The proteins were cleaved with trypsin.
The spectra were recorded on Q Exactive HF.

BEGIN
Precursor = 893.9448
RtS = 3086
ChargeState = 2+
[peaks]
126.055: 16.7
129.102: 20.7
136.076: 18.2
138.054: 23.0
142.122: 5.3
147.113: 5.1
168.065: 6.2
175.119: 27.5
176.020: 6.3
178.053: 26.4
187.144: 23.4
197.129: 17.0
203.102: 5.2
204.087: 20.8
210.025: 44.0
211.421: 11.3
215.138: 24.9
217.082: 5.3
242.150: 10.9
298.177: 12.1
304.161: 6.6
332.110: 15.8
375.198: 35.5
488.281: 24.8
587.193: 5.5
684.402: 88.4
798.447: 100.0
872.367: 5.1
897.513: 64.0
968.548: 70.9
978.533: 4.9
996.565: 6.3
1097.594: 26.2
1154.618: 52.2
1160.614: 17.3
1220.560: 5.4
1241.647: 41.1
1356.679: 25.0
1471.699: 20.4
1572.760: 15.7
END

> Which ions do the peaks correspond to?
175.12 y1 +R; 304.16 y2 +E; 375.20 y3 +A; 488.28 y4 +L; 684.40 y6 +PV; 798.45 y7 +N; 897.51 y8 +V; 968.55 y9 +A; 1097.59 y10 +E; 1154.62 y11 +G; 1241.65 y12 +S; 1356.68 y13 +D; 1471.70 y14 +D; 1572.76 y15 +T; 215.14 b2 +LT; 197.13 b2-H2O; 298.18 b3-H2O; 872.37 b9-H2O; 187.14 a2; 203.10 int. TT; 217.08 int. TD; 332.11 int. TDD

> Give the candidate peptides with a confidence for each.
LTTDDSGEAVNPVLAER
Assignment confidence: 99%

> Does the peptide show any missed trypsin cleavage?
No.